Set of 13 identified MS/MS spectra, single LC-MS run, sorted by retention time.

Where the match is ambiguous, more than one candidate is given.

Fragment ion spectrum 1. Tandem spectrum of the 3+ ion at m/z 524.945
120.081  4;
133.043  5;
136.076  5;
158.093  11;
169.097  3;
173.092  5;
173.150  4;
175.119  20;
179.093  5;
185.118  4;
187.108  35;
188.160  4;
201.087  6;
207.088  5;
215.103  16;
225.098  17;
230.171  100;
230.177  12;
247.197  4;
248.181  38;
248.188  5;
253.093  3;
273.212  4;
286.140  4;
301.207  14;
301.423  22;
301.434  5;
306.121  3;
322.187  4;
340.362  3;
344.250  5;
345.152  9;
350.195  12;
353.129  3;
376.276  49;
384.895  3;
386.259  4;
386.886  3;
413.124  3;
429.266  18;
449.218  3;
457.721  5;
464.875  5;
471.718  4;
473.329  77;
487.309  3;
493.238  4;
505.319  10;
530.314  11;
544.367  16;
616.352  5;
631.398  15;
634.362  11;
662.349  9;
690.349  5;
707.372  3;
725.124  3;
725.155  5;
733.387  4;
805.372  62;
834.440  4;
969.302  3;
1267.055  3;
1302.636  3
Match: [+229.1629]-AQTC[+57.0215]DHSAPK[+229.1629]
Probability correct: 0.99
Runners-up: none close
Molecular formula: C60[13C]8H111N17[15N]2O21S | Bond coverage: 9 of 9 | From protein: PX domain-containing protein kinase-like protein (Pxk, Q8BX57) | Residues whose order the peaks leave open: none
Ions assigned:
133.043	immonium C(cam)
230.171	whole tag
273.212	a1
301.207	b1
376.276	y1
413.124	int(C[+57.0215]DH)
429.266	b2
471.718	b6²⁺
473.329	y2
530.314	b3
544.367	y3
631.398	y4
662.349	a4
690.349	b4
805.372	b5

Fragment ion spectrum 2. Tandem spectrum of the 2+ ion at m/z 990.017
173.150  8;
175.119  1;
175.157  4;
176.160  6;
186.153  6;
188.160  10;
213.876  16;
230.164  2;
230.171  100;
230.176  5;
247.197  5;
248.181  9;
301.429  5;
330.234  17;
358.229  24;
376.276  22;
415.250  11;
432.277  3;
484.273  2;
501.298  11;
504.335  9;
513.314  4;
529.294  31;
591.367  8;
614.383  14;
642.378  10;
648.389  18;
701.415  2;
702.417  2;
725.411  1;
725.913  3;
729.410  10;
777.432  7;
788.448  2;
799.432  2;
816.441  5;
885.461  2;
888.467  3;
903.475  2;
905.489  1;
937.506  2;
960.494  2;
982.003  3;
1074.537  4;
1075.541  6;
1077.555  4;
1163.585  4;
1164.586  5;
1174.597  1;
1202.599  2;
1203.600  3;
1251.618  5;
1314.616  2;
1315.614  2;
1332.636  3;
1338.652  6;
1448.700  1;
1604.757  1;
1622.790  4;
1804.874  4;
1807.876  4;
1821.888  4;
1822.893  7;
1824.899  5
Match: [+229.1629]-QGNLSSSGNQEGSQK[+229.1629]
Probability correct: 0.99
Runners-up: none close
Molecular formula: C74[13C]8H137N23[15N]2O31 | Bond coverage: 14 of 14 | From protein: Filaggrin-2 (FLG2, Q5D862) | Residues whose order the peaks leave open: none
Ions assigned:
230.171	whole tag
330.234	a1
358.229	b1
376.276	y1
415.250	b2
501.298	a3
504.335	y2
529.294	b3
591.367	y3
614.383	a4
642.378	b4
648.389	y4
701.415	a5
729.410	b5
777.432	y5
788.448	a6
816.441	b6
885.461	b7-H2O
888.467	y6-NH3
903.475	b7
905.489	y6
960.494	b8
1074.537	b9
1163.585	y9
1164.586	y9+i
1174.597	a10
1202.599	b10
1314.616	b11-NH3
1315.614	b11-NH3+i

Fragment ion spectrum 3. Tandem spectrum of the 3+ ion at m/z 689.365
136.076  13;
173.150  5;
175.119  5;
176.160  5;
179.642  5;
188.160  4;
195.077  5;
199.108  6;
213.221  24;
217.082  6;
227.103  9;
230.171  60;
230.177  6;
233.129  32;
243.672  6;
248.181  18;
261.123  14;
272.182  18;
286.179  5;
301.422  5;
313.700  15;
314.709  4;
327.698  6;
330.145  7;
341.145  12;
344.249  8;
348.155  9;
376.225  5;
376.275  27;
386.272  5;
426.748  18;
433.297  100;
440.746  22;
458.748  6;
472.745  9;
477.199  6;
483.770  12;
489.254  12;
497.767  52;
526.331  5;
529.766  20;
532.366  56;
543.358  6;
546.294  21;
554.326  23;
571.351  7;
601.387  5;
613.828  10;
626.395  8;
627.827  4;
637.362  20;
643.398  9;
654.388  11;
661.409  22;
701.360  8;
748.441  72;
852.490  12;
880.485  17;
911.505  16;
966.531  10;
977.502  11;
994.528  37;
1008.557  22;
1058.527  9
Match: [+229.1629]-RGQM[+15.9949]PENPYSEVGK[+229.1629]
Probability correct: 0.99
Runners-up: none close
Molecular formula: C83[13C]8H146N22[15N]2O28S | Bond coverage: 10 of 13 | From protein: SH3 and multiple ankyrin repeat domains protein 2 (Shank2, Q80Z38) | Residues whose order the peaks leave open: G2-Q3, M4-E6
Ions assigned:
136.076	immonium Y
199.108	int(PE-CO)
217.082	int(SE)
227.103	int(PE)
230.171	whole tag
233.129	int(PY-CO)
261.123	int(PY)
286.179	b3²⁺
330.145	int(PYS-H2O)
341.145	int(PEN)
348.155	int(PYS)
376.275	y1
386.272	b1
433.297	y2
472.745	b6²⁺
477.199	int(PYSE)
529.766	b7²⁺
532.366	y3
543.358	a3
554.326	b3-NH3
571.351	b3
643.398	y4-H2O
654.388	b4-CH4SO
661.409	y4
701.360	b4-NH3
748.441	y5
880.485	b6-CH4SO
911.505	y6
994.528	b7-CH4SO
1008.557	y7
1058.527	b7

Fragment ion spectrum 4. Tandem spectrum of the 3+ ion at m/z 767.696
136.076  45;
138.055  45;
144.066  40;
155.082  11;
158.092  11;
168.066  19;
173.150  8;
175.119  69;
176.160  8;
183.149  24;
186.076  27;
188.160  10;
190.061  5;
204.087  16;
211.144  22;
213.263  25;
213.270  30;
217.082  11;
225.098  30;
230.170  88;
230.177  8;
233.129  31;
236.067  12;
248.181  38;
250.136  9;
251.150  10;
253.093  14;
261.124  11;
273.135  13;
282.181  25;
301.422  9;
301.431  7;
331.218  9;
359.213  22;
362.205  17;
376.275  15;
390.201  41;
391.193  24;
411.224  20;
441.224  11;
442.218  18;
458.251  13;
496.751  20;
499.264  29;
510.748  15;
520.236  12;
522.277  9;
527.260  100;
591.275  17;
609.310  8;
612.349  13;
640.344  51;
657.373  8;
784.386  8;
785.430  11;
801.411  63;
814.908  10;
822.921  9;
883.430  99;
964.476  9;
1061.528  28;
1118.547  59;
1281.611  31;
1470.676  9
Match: [+229.1629]-C[+57.0215]HLQDHYGPYPLAESER
Probability correct: 0.90
Runners-up: none close
Molecular formula: C98[13C]4H150N27[15N]O31S | Bond coverage: 13 of 16 | From protein: Connector enhancer of kinase suppressor of ras 2 (Cnksr2, Q80YA9) | Residues whose order the peaks leave open: Q4-D5, P11-L12, S15-E16
Ions assigned:
136.076	immonium Y
155.082	int(GP)
158.092	y1-NH3
175.119	y1
183.149	int(PL-CO)
211.144	int(PL)
217.082	int(ES)
225.098	int(DH-CO)
230.170	whole tag
233.129	int(PY-CO)
251.150	int(HL)
253.093	int(DH)
261.124	int(PY)
282.181	int(PLA)
362.205	a1
390.201	b1
391.193	y3
411.224	int(PLAE)
442.218	b5²⁺
499.264	a2
510.748	b6²⁺
520.236	y4
527.260	b2
591.275	y5
612.349	a3
640.344	b3
784.386	y7-NH3
801.411	y7
883.430	b5
964.476	y8
1061.528	y9
1118.547	y10
1281.611	y11

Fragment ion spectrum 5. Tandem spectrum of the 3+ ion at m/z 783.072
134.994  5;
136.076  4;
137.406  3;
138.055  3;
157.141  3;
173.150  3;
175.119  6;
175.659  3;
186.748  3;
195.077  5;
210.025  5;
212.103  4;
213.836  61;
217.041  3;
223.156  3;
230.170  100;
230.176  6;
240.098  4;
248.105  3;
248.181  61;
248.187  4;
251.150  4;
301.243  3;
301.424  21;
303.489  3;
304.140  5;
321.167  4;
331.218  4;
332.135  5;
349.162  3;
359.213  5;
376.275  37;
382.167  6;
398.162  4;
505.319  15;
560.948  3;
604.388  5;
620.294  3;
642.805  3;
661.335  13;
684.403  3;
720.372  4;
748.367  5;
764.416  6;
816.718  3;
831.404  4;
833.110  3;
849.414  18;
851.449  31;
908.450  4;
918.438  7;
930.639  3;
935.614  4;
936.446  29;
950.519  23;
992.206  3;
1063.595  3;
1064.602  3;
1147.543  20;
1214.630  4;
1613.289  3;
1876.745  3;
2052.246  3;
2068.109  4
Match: [+229.1629]-ESTNSTSPNHLVSC[+57.0215]VEK[+229.1629]
Probability correct: 0.99
Runners-up: none close
Molecular formula: C92[13C]8H165N25[15N]2O35S | Bond coverage: 13 of 16 | From protein: Centrosomal protein of 135 kDa (Cep135, Q6P5D4) | Residues whose order the peaks leave open: S2-N4, P8-N9
Ions assigned:
230.170	whole tag
331.218	a1
349.162	int(PNH)
359.213	b1
376.275	y1
505.319	y2
604.388	y3
642.805	b10²⁺
661.335	b4
720.372	a5
748.367	b5
764.416	y4
831.404	b6-H2O
849.414	b6
851.449	y5
908.450	a7
918.438	b7-H2O
936.446	b7
950.519	y6
1063.595	y7
1064.602	y7+i
1147.543	b9

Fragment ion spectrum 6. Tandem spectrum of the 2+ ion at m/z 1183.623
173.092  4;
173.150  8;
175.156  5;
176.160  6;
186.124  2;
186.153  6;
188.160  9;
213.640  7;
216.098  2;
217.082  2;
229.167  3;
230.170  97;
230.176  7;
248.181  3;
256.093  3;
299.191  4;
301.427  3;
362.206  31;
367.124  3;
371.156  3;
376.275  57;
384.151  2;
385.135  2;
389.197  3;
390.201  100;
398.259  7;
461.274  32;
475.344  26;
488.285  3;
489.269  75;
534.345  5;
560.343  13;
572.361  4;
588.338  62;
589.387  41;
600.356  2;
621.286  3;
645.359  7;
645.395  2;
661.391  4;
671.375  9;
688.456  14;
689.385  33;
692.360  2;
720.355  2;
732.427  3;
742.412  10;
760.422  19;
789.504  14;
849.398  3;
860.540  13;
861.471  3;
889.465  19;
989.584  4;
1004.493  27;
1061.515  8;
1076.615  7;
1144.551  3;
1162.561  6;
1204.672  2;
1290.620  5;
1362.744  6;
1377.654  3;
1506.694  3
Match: [+229.1629]-C[+57.0215]VVTAEDGTQSEATVNVK[+229.1629]
Probability correct: 0.99
Runners-up: none close
Molecular formula: C93[13C]8H170N24[15N]2O36S | Bond coverage: 17 of 17 | From protein: Neural cell adhesion molecule 1 (Ncam1, P13595) | Residues whose order the peaks leave open: none
Ions assigned:
173.092	int(TA)
216.098	int(QS)
217.082	int(SE)
230.170	whole tag
362.206	a1
376.275	y1
390.201	b1
461.274	a2
475.344	y2
489.269	b2
560.343	a3
572.361	y3-NH3
588.338	b3
589.387	y3
661.391	a4
671.375	b4-H2O
688.456	y4
689.385	b4
732.427	a5
742.412	b5-H2O
760.422	b5
789.504	y5
860.540	y6
861.471	a6
889.465	b6
989.584	y7
1004.493	b7
1061.515	b8
1076.615	y8
1144.551	b9-H2O
1162.561	b9
1204.672	y9
1290.620	b10
1362.744	y11
1377.654	b11
1506.694	b12

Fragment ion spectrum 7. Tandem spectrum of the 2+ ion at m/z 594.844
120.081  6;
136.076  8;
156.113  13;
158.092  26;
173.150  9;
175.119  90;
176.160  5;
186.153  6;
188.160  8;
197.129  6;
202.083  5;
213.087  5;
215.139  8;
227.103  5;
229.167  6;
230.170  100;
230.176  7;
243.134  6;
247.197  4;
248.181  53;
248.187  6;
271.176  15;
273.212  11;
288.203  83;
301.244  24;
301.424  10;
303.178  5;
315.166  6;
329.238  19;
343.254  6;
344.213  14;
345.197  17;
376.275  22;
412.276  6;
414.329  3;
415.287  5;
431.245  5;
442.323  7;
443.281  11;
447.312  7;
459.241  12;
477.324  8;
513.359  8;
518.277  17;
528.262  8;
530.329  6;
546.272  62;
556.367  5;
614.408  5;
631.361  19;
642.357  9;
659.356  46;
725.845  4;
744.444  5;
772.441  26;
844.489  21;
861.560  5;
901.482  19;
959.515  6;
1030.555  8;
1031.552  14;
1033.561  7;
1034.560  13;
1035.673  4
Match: [+229.1629]-DNSILEIR
Probability correct: 0.99
Runners-up: none close
Molecular formula: C48[13C]4H90N13[15N]O17 | Bond coverage: 7 of 7 | Residues whose order the peaks leave open: none
Ions assigned:
158.092	y1-NH3
175.119	y1
202.083	int(NS)
215.139	int(LE-CO)
230.170	whole tag
243.134	int(LE)
271.176	y2-NH3
288.203	y2
315.166	int(NSI)
345.197	b1
431.245	a2
459.241	b2
518.277	a3
528.262	b3-H2O
530.329	y4
546.272	b3
631.361	a4
659.356	b4
744.444	a5
772.441	b5
844.489	y7
901.482	b6

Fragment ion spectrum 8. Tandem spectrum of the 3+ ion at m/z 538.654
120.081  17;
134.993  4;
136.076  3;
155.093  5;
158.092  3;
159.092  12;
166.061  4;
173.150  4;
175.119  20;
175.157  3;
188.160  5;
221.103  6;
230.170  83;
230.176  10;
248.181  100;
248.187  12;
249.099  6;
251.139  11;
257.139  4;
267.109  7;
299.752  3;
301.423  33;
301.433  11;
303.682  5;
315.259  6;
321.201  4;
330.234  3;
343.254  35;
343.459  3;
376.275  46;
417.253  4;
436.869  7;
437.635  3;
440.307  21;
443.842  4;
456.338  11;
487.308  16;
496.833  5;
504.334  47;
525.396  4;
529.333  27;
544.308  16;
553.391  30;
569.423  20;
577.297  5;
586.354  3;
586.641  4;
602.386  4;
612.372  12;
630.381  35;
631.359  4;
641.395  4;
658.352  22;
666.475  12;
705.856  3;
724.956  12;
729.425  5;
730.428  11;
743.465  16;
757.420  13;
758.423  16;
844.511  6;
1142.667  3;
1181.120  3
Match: [+229.1629]-LWTLTEHQK[+229.1629]
Probability correct: 0.99
Runners-up: none close
Molecular formula: C69[13C]8H122N16[15N]2O19 | Bond coverage: 8 of 8 | From protein: Zinc finger protein 334 (Zfp334, A2A4U6) | Residues whose order the peaks leave open: none
Ions assigned:
159.092	immonium W
230.170	whole tag
315.259	a1
321.201	y3²⁺
343.254	b1
376.275	y1
487.308	y2-NH3
504.334	y2
529.333	b2
602.386	a3
612.372	b3-H2O
630.381	b3
641.395	y3
743.465	b4
844.511	b5

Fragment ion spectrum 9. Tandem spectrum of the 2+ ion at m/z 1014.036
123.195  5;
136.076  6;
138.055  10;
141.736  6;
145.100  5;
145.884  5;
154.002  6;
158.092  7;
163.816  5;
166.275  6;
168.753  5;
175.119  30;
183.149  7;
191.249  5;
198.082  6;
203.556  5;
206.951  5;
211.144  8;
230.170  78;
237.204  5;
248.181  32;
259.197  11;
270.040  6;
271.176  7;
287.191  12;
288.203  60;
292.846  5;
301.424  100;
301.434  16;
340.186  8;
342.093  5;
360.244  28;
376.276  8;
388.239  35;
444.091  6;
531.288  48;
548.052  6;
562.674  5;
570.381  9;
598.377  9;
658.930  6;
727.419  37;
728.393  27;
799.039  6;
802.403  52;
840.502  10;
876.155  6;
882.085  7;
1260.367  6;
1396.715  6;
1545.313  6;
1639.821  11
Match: [+229.1629]-GTPLELVNGDGVDNEIR
Probability correct: 0.99
Runners-up: none close
Molecular formula: C83[13C]4H144N23[15N]O31 | Bond coverage: 9 of 16 | From protein: Phosphatidylinositol 4-kinase beta (Pi4kb, Q8BKC8) | Residues whose order the peaks leave open: P3-L4, V7-D10, G11-D13, N14-E15
Ions assigned:
158.092	y1-NH3
175.119	y1
183.149	int(PL-CO)
211.144	int(PL)
230.170	whole tag
259.197	a1
271.176	y2-NH3
287.191	b1
288.203	y2
340.186	int(PLE)
360.244	a2
388.239	b2
531.288	y4
570.381	a4
598.377	b4
727.419	b5
802.403	y7
840.502	b6
1639.821	y15

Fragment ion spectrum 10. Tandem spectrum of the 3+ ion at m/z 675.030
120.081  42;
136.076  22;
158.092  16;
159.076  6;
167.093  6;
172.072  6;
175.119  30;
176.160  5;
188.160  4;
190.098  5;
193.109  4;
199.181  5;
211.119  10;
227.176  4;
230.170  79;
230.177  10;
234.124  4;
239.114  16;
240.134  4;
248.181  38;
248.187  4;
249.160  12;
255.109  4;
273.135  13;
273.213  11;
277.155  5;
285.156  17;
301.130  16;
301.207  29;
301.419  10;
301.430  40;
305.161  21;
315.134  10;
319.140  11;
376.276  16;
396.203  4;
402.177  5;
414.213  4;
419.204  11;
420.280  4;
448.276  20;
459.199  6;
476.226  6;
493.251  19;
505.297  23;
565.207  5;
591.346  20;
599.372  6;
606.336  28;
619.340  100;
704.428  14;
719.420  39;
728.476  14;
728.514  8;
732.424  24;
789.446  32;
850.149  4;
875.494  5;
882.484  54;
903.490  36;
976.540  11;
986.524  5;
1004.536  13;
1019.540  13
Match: [+229.1629]-AFGNLGNTHYLLGNFR
Probability correct: 0.99
Runners-up: none close
Molecular formula: C90[13C]4H140N25[15N]O24 | Bond coverage: 13 of 15 | From protein: G-protein-signaling modulator 2 (Gpsm2, Q8VDU0) | Residues whose order the peaks leave open: G13-F15
Ions assigned:
120.081	immonium F
136.076	immonium Y
158.092	y1-NH3
172.072	int(GN)
175.119	y1
199.181	int(LL-CO)
211.119	int(TH-CO)
227.176	int(LL)
230.170	whole tag
239.114	int(TH)
249.160	int(YL-CO)
273.135	int(HY-CO)
273.213	a1
277.155	int(YL)
285.156	int(GNL)
301.130	int(HY)
301.207	b1
305.161	y2-NH3
319.140	int(FGN)
402.177	int(THY)
414.213	int(HYL)
419.204	y3-NH3
420.280	a2
448.276	b2
476.226	y4-NH3
493.251	y4
505.297	b3
591.346	a4
606.336	y5
619.340	b4
704.428	a5
719.420	y6
732.424	b5
789.446	b6
875.494	a7
882.484	y7
903.490	b7
976.540	a8
986.524	b8-H2O
1004.536	b8
1019.540	y8

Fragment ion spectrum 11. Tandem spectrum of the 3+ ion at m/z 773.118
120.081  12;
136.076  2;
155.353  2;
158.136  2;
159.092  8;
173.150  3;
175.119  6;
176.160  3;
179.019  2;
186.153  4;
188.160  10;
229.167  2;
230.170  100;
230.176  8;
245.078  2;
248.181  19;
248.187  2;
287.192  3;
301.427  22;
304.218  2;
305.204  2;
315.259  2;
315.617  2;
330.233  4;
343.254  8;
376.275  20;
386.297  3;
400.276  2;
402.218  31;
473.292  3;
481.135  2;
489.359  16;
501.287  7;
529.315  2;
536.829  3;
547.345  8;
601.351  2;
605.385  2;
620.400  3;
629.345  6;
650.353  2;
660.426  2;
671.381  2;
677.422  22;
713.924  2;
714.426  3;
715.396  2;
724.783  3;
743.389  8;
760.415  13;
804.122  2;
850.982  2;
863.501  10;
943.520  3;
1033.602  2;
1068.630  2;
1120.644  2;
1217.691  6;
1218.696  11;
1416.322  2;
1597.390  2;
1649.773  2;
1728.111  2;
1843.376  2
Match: [+229.1629]-GDVQNK[+229.1629]PSGLWGMLK[+229.1629]
Probability correct: 0.99
Runners-up: none close
Molecular formula: C96[13C]12H176N23[15N]3O27S | Bond coverage: 14 of 14 | From protein: Golgi pH regulator (Gpr89, Q8BS95) | Residues whose order the peaks leave open: none
Ions assigned:
159.092	immonium W
230.170	whole tag
287.192	b1
376.275	y1
402.218	b2
473.292	a3
489.359	y2
501.287	b3
601.351	a4
620.400	y3
629.345	b4
671.381	b9²⁺
677.422	y4
715.396	a5
743.389	b5
863.501	y5
1033.602	y7
1120.644	y8
1217.691	y9

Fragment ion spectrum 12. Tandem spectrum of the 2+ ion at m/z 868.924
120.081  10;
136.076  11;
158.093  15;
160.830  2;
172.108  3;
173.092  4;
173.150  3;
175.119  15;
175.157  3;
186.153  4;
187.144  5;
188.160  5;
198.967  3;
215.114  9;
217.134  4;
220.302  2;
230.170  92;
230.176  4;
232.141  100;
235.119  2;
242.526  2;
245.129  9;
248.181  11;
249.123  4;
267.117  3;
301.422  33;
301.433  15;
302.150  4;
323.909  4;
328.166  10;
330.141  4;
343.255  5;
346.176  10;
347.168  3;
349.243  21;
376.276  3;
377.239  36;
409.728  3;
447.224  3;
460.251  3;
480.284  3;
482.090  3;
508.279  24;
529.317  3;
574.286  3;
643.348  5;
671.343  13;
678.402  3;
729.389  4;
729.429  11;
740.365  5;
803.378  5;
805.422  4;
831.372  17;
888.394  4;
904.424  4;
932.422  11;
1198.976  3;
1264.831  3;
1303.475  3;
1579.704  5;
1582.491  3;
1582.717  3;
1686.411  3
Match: [+229.1629]-FMYC[+57.0215]TPFTLDGR
Probability correct: 0.99
Runners-up: none close
Molecular formula: C76[13C]4H118N17[15N]O21S2 | Bond coverage: 9 of 11 | From protein: Dedicator of cytokinesis protein 7 (Dock7, Q8R1A4) | Residues whose order the peaks leave open: P6-T8
Ions assigned:
120.081	immonium F
136.076	immonium Y
158.093	y1-NH3
175.119	y1
215.114	y2-NH3
217.134	int(PF-CO)
230.170	whole tag
232.141	y2
245.129	int(PF)
249.123	int(FT)
330.141	y3-NH3
346.176	y6-NH3²⁺
347.168	y3
349.243	a1
377.239	b1
447.224	int(TPFT)
460.251	y4
480.284	a2
508.279	b2
574.286	int(PFTLD)
643.348	a3
671.343	b3
803.378	a4
805.422	y7
831.372	b4
904.424	a5
932.422	b5

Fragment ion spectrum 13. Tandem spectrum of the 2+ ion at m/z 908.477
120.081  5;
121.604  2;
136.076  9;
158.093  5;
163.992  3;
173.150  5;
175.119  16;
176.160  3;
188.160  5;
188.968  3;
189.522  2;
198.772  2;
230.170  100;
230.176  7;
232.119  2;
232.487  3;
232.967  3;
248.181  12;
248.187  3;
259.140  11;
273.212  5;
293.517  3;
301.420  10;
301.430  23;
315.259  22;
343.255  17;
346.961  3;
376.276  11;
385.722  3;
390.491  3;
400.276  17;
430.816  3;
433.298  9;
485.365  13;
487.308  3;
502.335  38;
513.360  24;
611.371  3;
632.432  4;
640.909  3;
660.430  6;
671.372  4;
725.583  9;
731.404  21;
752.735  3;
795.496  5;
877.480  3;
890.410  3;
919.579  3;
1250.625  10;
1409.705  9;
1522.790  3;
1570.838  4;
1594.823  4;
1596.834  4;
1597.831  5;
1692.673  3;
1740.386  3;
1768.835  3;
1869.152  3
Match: [+229.1629]-IGLFYM[+15.9949]DNDLITR
Probability correct: 0.99
Runners-up: none close
Molecular formula: C79[13C]4H131N18[15N]O24S | Bond coverage: 7 of 12 | From protein: 26S proteasome non-ATPase regulatory subunit 6 (Psmd6, Q99JI4) | Residues whose order the peaks leave open: Y5-D7, N8-D9, L10-T12
Ions assigned:
120.081	immonium F
136.076	immonium Y
158.093	y1-NH3
175.119	y1
230.170	whole tag
259.140	y2-NH3
315.259	a1
343.255	b1
400.276	b2
485.365	a3
502.335	y4
513.360	b3
632.432	a4
660.430	b4
731.404	y6
1250.625	b9-CH4SO
1409.705	b10-H2O
1522.790	b11-H2O

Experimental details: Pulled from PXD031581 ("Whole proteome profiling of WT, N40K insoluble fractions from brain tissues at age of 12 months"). Sample from Mus musculus. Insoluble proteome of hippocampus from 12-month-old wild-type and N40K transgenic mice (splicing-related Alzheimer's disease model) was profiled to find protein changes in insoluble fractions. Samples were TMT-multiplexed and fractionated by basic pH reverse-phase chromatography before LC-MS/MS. Experimental condition: run type: fraction series; material: hippocampus; time: 12 months of age; extract: RIPA-insoluble fraction (8 M urea, 2% SDS); tmt mix: wild type and N40K transgenic; fraction: 33. Protease for the digest: trypsin. The measurements used Q Exactive HF as the mass spectrometer and HCD for fragmentation.